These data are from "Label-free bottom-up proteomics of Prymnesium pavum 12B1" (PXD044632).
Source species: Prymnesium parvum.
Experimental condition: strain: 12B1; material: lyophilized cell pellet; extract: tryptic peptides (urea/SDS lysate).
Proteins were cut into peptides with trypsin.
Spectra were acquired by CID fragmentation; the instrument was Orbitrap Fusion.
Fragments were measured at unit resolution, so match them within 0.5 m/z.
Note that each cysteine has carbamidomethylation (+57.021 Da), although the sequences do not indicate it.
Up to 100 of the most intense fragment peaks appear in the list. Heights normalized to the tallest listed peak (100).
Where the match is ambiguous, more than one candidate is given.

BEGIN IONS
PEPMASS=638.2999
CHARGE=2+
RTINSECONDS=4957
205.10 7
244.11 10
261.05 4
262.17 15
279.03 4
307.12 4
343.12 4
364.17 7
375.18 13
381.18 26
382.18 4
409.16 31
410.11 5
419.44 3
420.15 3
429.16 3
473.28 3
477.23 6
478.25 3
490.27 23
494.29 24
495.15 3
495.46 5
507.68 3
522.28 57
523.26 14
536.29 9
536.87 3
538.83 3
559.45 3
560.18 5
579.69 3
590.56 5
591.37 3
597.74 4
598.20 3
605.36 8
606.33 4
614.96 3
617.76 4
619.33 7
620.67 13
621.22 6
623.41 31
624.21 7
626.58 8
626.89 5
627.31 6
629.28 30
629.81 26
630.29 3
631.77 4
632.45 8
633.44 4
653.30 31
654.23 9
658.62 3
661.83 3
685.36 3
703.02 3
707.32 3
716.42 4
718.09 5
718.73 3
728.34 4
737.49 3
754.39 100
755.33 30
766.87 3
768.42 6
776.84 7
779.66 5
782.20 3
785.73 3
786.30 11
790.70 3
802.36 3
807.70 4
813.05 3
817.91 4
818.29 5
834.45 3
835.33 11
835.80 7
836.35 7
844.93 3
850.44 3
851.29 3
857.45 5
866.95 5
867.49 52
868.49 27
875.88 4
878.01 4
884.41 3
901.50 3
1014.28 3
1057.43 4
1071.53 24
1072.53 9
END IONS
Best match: GFGFITYDNNK [99%]
Modified residues: none; Calculated mass: 1274.5932 Da; Cleavages seen: 7 of 10; Protein: RRM domain-containing protein (AB1Y20_007863, A0AB34IT88); Measured neutral mass: 1274.585 Da; Order taken from the database: G1-F2, N9-K11
Ions assigned: b2 = 205.10, b3-H2O or y2-NH3 = 244.11, b3 = 262.17, y3 = 375.18, a4 = 381.18, b4 = 409.16, b4 iso1 = 410.11, y4 = 490.27, a5 = 494.29, b5 = 522.28, b5 iso1 = 523.26, y9++ = 536.29, b6-H2O = 605.36, b6-H2O iso1 = 606.33, b6 = 623.41, b6 iso1 = 624.21, prec-H2O++ = 629.28, y5 = 653.30, y5 iso1 = 654.23, y6 = 754.39, y6 iso1 = 755.33, b7-H2O = 768.42, b7 = 786.30, y7-NH3 = 850.44, y7 = 867.49, y7 iso1 = 868.49, b8 = 901.50, y9 = 1071.53, y9 iso1 = 1072.53